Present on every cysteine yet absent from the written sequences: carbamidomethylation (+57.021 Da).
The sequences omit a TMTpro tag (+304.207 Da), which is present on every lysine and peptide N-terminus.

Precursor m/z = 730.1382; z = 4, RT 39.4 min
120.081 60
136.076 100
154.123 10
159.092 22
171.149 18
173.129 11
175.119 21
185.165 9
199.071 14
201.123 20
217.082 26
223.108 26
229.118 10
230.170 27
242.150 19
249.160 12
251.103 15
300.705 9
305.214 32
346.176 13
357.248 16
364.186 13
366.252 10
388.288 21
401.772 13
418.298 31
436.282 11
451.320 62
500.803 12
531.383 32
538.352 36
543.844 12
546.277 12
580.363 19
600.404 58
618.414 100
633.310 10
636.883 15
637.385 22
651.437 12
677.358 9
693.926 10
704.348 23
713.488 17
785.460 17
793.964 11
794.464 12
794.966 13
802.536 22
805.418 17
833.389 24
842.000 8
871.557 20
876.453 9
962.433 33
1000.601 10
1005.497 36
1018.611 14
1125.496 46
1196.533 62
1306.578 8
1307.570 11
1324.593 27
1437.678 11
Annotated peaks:
m/z 175.119: y1 +R
m/z 546.277: y4 +HYA
m/z 633.310: y5 +S
m/z 704.348: y6 +A
m/z 833.389: y7 +E
m/z 962.433: y8 +E
m/z 1125.496: y9 +Y
m/z 1196.533: y10 +A
m/z 1324.593: y11 +Q
m/z 1437.678: y12 +L
m/z 418.298: b1 +L
m/z 531.383: b2 +L
m/z 618.414: b3 +S
m/z 802.536: b5 +IA
m/z 1018.611: b7 +SE
m/z 1306.578: y11-H2O
m/z 1307.570: y11-NH3
m/z 600.404: b3-H2O
m/z 713.488: b4-H2O
m/z 871.557: b6-H2O
m/z 1000.601: b7-H2O
m/z 173.129: internal LS-CO
m/z 199.071: internal SE-H2O
m/z 201.123: internal LS
m/z 217.082: internal SE
m/z 223.108: internal SY-CO
m/z 229.118: internal EV
m/z 242.150: internal LQ
m/z 251.103: internal SY
m/z 346.176: internal LSY-H2O
m/z 364.186: internal LSY
m/z 136.076: Y immonium
m/z 305.214: tag ion
What it could be:
- LLSIASEVLSYLQAYEEASHYAR (0.99)
Modifications: only the fixed ones
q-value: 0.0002
From protein: Histone-lysine N-methyltransferase Smyd1 (Smyd1, P97443)
Residues: 353-375
Measured neutral mass: 2916.524 Da

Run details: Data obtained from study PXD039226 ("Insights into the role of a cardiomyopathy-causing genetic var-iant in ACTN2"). Species of origin: Mus musculus. Experimental condition: strain: C57BL/6J; material: embryonic heart ventricle; time: embryonic day 15.5; multiplexed genotypes: wild type and homozygous Actn2 p.Met228Thr (6 each). Digestion was done with trypsin. The measurements were made on Q Exactive HF.